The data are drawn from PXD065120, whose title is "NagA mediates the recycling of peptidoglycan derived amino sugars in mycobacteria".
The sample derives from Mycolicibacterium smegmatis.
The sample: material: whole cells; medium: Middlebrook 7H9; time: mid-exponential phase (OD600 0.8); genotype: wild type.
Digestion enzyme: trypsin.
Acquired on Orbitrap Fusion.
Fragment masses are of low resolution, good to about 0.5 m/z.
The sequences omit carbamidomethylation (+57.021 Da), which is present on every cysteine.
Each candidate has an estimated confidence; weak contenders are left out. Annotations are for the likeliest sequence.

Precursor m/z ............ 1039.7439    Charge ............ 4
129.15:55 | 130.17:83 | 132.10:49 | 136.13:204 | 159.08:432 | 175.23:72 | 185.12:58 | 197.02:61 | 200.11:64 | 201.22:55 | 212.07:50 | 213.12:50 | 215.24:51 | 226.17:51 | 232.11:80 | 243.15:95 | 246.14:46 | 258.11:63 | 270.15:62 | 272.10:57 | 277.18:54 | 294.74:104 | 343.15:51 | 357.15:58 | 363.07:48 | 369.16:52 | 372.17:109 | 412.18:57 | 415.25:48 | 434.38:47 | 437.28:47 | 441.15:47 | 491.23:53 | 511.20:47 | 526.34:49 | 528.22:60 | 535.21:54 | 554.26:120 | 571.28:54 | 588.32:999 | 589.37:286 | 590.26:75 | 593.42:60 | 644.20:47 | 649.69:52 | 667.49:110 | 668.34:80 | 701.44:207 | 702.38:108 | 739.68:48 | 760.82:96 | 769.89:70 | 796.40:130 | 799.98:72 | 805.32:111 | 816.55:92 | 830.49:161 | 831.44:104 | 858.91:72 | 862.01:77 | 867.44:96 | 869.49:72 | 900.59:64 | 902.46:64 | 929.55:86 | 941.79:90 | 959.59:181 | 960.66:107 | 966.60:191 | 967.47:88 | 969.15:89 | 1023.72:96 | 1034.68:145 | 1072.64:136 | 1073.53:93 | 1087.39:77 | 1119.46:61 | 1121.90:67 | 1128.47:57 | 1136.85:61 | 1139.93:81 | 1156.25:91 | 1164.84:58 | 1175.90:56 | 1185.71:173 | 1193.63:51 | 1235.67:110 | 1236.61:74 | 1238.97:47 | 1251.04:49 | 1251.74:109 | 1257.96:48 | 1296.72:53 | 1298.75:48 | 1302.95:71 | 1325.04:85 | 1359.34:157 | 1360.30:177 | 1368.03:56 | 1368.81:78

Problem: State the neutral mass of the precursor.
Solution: 4154.946 Da, found by subtracting 1.00728 from the m/z and multiplying the difference by 4.

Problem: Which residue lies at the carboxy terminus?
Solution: Arginine, R.

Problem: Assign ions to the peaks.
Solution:
ion	m/z
y1 +R	175.23
y2 +G	232.11
y5 +GAM	491.23
y5++	246.14
y6 +P	588.32
y6++	294.74
y7 +I	701.44
y8 +E	830.49
y9 +E	959.59
y10 +L	1072.64
y26+++	941.79
b5	554.26
b6 +I	667.49
b9 +EAV	966.60
b10 +G	1023.72
b24++	1193.63
b26++ +DF	1325.04
y6-NH3	571.28
b20-H2O++	1034.68
b27-H2O++	1359.34
a5	526.34
b7 or b24+++	796.40
b8 or b17++	867.44
y11 or b12	1235.67
imm(Y)	136.13
imm(W)	159.08
y6 isotope	589.37
y7 isotope	702.38
y8 isotope	831.44
y9 isotope	960.66
b9 isotope	967.47
y10 isotope	1073.53

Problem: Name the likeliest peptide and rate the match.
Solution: MLTHAIEAVGPDVLANTHQSGGGEDFSWYLEEIPGAMGR
Confidence: 99%

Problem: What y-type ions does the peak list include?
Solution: y1, y2, y5, y6, y7, y8, y9, y10 and y26.